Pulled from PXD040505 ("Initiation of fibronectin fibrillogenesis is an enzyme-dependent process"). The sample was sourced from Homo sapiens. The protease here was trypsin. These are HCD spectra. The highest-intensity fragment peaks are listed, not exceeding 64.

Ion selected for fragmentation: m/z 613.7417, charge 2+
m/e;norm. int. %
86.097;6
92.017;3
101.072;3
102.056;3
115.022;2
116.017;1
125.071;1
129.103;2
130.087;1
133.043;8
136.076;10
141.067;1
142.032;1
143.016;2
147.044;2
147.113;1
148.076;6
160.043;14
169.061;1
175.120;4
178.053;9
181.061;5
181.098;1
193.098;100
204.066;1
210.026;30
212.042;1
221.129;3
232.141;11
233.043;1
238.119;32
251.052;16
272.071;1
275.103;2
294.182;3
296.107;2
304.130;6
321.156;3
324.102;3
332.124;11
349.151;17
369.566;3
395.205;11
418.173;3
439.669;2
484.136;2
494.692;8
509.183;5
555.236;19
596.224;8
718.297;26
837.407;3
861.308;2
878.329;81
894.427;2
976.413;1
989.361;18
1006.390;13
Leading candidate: [+57.0215]-YQC[+57.0215]YC[+57.0215]YGR [leaning]
Neutral mass: 1225.469 Da
What each peak is:
101.072	immonium Q
133.043	immonium C(cam)
136.076	immonium Y
175.120	y_1
193.098	a_1
232.141	y_2
296.107	int. C[+57.0215]Y-CO
321.156	a_2
324.102	int. C[+57.0215]Y
332.124	b_2-NH3
349.151	b_2
395.205	y_3
439.669	y_6++
484.136	int. C[+57.0215]YC[+57.0215]
509.183	b_3
555.236	y_4
718.297	y_5
861.308	y_6-NH3
878.329	y_6
989.361	y_7-NH3
1006.390	y_7